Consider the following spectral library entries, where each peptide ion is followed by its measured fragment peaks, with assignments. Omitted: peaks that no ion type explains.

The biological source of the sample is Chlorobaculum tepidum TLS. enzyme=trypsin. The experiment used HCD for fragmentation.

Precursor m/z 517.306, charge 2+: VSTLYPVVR
187.11 ... 76 b2
187.14 ... 187 internal-TL-28
197.13 ... 172 internal-PV
199.14 ... 270 internal-VV
215.14 ... 145 internal-TL
235.66 ... 144 y4^2+
257.16 ... 58 y2-17
270.14 ... 237 b3-18
360.19 ... 107 internal-YPV
415.25 ... 56 y7-18^2+
453.28 ... 112 y4-17
470.31 ... 1000 y4
633.37 ... 829 y5
746.46 ... 374 y6
847.50 ... 453 y7
934.53 ... 337 y8
Reliability: confident, 99%